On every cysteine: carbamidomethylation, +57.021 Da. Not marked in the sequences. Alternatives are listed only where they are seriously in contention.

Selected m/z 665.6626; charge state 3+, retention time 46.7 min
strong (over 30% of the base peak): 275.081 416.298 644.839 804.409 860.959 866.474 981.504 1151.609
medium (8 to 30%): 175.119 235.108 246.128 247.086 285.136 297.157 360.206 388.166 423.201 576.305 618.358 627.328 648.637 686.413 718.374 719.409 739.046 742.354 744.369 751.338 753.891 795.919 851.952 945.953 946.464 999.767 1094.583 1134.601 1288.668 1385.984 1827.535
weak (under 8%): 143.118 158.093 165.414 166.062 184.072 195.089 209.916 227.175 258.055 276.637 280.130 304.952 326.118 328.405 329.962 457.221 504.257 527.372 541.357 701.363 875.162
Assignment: NCLTAFHGLDFTSDKLR (confident)
PTMs: only the fixed ones | Chemical formula: C87H135N25O27S | Backbone bonds with an ion: 13 of 16 | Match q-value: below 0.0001 | Precursor neutral mass: 1993.966 Da
Interpreted peaks:
158.093  y1-NH3
175.119  y1
195.089  internal HG
247.086  a2
258.055  b2-NH3
275.081  b2
285.136  internal FH
360.206  y6^2
388.166  b3
416.298  y3
423.201  internal HGLD
457.221  internal TAFH
576.305  y10^2
618.358  y5
644.839  y11^2
718.374  y12^2
719.409  y6
753.891  y13^2
804.409  y14^2
851.952  y15-H2O^2
860.959  y15^2
866.474  y7
981.504  y8
1094.583  y9
1151.609  y10
1288.668  y11

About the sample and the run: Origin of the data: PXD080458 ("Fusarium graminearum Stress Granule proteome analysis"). The sample originates from Fusarium graminearum. Proteins were cut into peptides with trypsin. Mass spectrometer used: Q Exactive.